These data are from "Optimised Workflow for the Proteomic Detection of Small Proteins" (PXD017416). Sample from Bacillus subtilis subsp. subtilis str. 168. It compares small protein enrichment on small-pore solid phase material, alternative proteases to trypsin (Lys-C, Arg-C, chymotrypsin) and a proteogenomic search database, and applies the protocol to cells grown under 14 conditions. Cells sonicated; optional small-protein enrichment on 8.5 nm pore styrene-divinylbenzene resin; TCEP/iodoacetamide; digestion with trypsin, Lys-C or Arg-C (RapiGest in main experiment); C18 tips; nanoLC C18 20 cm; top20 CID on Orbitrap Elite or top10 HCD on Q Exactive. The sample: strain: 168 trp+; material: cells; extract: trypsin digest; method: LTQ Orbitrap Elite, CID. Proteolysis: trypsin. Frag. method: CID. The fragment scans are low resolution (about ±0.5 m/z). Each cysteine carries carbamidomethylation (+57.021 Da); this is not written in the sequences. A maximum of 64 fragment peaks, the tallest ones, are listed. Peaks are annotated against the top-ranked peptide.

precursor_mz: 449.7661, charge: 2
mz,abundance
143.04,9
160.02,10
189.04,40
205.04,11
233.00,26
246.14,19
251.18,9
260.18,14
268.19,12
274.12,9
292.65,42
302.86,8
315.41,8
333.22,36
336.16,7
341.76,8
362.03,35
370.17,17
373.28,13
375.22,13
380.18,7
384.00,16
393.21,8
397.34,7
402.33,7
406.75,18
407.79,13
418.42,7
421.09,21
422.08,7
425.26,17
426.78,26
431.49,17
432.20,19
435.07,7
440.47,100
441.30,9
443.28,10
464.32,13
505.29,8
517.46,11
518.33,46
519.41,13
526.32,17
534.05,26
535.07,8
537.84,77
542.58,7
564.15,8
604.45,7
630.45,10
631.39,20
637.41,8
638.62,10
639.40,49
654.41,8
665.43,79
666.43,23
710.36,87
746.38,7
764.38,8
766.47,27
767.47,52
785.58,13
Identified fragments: -
Call: no peptide assigned
Precursor neutral mass: 897.518 Da